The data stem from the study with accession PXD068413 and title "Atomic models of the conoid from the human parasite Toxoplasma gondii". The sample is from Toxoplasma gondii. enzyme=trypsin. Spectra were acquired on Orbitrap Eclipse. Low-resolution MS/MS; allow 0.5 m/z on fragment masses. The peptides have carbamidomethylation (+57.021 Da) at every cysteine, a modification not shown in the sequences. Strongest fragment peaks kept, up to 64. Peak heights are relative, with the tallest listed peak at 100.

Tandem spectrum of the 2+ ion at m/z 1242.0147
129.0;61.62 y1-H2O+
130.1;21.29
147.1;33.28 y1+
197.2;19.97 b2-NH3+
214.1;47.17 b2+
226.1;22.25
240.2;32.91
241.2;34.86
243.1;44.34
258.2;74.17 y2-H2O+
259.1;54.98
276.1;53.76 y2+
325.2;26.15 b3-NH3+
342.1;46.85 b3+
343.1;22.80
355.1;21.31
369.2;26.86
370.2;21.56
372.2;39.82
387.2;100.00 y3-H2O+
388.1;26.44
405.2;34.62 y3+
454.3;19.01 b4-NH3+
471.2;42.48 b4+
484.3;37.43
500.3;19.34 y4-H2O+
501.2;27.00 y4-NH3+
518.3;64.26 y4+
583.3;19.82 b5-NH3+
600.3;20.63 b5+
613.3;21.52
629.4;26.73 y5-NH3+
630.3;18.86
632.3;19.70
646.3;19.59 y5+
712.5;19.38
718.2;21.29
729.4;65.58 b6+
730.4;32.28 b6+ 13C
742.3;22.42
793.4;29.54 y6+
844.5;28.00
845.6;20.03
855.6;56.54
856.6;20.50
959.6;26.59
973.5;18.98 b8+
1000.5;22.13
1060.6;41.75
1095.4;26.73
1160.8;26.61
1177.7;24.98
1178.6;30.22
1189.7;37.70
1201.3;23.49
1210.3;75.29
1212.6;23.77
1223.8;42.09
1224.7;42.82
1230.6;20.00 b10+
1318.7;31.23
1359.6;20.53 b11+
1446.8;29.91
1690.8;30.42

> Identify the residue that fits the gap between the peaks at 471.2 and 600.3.
Subtraction gives 129.1, which matches the residue mass of glutamate (E) (129.0).

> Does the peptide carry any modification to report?
Yes, it has oxidation on M15.

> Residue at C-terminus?
K (lysine).

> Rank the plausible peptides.
VNQEEEEDKEETDDM[+15.9949]QLEEK
P(correct): 99%
Competing matches: none

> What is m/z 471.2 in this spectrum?
For m/z 471.2, the assignment is b4+: the first 4 residues (VNQE), charge 1+.

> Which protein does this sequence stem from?
Splicing factor 3b, subunit 3, putative (TGME49_230960, A0A125YIG4), residues 844 to 863.

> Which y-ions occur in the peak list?
y1, y2, y3, y4, y5 and y6.